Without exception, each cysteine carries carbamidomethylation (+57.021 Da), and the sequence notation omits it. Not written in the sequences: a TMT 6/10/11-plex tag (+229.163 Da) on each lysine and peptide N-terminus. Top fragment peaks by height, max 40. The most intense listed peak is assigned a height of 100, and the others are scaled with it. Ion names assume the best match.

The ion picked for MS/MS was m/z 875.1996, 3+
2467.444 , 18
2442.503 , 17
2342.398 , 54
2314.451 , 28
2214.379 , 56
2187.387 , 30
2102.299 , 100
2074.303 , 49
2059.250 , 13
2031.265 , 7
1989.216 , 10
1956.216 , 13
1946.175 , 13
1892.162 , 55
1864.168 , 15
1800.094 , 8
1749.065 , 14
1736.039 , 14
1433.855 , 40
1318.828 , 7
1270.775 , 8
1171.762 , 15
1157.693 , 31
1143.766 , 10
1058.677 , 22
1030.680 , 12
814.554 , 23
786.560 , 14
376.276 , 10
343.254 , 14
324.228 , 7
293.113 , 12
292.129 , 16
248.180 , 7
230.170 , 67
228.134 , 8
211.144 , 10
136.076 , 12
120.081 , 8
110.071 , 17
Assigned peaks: 343.254 b1, 814.554 b3, 1058.677 b5, 1171.762 b6, 1318.828 b7, 1433.855 b8, 1892.162 b10, 1989.216 b11, 2102.299 b12, 2314.451 b14, 2442.503 b15, 292.129 y2-H2O, 293.113 y2-NH3, 786.560 a3, 1030.680 a5, 1143.766 a6, 1864.168 a10, 2074.303 a12, 211.144 internal PL, 228.134 internal VQ, 324.228 internal PLI, 120.081 imm(F), 136.076 imm(Y), 230.170 whole tag
Proposed peptide: LNKPFLFDTKPLIVQY - 99%
Modified residues: only the fixed ones | Theoretical neutral mass: 2622.5758 Da | Mass error: +0.5 ppm | Cleavages seen: 11 of 15 | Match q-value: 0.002 | Protein match: Calnexin (CANX, P27824) | Position in protein: 135-150 | Taxon: Homo sapiens | Measured neutral mass: 2622.577 Da | Cleavage: one end was not made by the enzyme | Residues whose order the peaks leave open: N2-K3, P4-F5, T9-K10, I13-V14

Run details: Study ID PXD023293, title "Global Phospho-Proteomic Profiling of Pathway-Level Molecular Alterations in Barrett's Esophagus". The sample was obtained from Homo sapiens. Sample details: material: esophageal biopsy; multiplexed: Barrett's esophagus, paired adjacent normal and non-Barrett's control biopsies. Digest: trypsin. Instrument used: Q Exactive HF-X. The peak lists were processed by MaxQuant, which moves fragments of known charge to their 1+ m/z.